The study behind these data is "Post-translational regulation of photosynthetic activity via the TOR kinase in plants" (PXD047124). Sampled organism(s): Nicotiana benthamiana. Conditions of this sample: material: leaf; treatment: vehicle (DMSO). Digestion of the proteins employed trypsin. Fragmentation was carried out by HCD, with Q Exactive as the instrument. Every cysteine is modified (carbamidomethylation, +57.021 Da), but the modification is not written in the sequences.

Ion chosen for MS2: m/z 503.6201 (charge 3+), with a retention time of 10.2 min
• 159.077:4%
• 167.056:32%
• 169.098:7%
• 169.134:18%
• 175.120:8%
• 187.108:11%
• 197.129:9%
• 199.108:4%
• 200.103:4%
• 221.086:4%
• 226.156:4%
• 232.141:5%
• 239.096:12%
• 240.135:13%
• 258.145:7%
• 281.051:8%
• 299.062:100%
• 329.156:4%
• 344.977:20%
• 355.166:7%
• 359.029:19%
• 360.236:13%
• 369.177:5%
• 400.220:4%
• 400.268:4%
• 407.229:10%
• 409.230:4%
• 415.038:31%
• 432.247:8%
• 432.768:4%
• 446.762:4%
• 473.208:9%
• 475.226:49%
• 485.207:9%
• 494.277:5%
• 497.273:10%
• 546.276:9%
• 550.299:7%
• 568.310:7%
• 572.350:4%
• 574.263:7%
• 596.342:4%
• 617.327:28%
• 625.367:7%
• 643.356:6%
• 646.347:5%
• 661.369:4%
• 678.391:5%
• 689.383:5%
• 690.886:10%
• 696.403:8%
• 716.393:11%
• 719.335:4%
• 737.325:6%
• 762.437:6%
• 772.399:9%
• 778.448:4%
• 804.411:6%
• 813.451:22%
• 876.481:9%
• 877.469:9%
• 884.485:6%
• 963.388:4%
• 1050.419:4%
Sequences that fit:
  KPAAEKAPVAAGAAEK, probability 0.90
Mods: none
Formula: C66H113N19O21
Theoretical neutral mass: 1507.8358 Da
Intensity explained: 24%
Bond coverage: 7 of 15
Residues whose order the peaks leave open: A3-E5, A10-K16
Marked peaks:
617.327: y7
716.393: y8 +V
813.451: y9 +P
407.229: y9²⁺
884.485: y10 +A
690.886: y15²⁺
226.156: b2 +KP
497.273: b5 +AAE
625.367: b6 +K
696.403: b7 +A
446.762: b9²⁺ +PV
258.145: y2-H2O
400.220: y4-H2O
240.135: b5-H2O²⁺
678.391: b7-H2O
200.103: int(AAG)
369.177: int(PAAE)
568.310: int(PAAEKA)